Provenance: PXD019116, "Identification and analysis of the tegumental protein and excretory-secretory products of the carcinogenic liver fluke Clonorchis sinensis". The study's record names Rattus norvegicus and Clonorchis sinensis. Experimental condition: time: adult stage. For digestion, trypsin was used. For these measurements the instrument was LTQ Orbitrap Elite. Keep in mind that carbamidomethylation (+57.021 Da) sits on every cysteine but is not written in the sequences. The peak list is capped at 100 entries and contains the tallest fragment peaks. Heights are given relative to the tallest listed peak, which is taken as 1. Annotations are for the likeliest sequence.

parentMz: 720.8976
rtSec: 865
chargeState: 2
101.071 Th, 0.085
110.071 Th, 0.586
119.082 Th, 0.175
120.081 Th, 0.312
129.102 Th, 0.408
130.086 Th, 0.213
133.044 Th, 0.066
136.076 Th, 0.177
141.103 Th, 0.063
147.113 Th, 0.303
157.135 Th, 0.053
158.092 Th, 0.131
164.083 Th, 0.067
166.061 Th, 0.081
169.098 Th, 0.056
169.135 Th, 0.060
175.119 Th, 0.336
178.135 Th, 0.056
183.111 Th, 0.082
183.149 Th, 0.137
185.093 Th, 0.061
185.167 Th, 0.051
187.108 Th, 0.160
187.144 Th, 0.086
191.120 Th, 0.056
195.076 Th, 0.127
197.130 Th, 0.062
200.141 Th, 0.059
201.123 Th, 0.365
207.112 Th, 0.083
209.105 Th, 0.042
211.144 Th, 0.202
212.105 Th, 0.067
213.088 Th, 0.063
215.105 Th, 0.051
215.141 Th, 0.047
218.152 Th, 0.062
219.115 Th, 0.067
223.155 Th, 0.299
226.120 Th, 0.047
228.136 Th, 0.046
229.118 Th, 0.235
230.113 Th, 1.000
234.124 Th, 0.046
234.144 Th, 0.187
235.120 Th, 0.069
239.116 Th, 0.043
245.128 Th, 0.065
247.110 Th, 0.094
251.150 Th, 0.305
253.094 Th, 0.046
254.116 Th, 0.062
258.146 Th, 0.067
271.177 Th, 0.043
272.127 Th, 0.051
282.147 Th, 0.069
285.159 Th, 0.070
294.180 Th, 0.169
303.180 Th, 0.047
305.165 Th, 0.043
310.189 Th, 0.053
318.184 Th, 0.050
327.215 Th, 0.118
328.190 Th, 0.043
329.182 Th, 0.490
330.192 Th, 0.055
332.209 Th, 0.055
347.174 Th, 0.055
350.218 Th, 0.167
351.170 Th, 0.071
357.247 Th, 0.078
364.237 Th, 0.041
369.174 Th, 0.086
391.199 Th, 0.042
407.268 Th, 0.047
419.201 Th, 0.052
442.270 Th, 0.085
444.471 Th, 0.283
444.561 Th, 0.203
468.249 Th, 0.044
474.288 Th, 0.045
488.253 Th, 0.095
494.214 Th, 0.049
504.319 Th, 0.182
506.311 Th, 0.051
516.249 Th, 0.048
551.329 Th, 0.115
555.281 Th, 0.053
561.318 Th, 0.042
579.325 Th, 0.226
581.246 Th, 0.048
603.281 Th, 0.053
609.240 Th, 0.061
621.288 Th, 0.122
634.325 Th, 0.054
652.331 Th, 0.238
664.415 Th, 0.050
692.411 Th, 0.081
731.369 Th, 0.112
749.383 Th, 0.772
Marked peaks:
b2+: 230.113
y7+: 749.383
imm(H): 110.071
b3+: 329.182
y1-H2O+: 129.102
imm(F): 120.081
y1+: 147.113
y6+: 652.331
b5+: 579.325
y1-NH3+: 130.086
y2+: 234.144
internal-VIH: 350.218
a5+: 551.329
y7-H2O+: 731.369
internal-PPSS: 369.174
imm(Q): 101.071
b4+: 442.270
b6+: 692.411
internal-PPS: 282.147
b2-H2O+: 212.105
b2-NH3+: 213.088
internal-PSS-H2O: 254.116
y6-H2O+: 634.325
y5+: 555.281
internal-PPSSFS: 603.281
internal-PSS: 272.127
a6+: 664.415
internal-PPSSF: 516.249
y4+: 468.249
b5-H2O+: 561.318
internal-IHI: 364.237
Rank 1: TQVIHIPPSSFSK 0.99
Mods: none; Organism: Clonorchis sinensis; Order not shown by the fragments: T1-Q2, S10-F11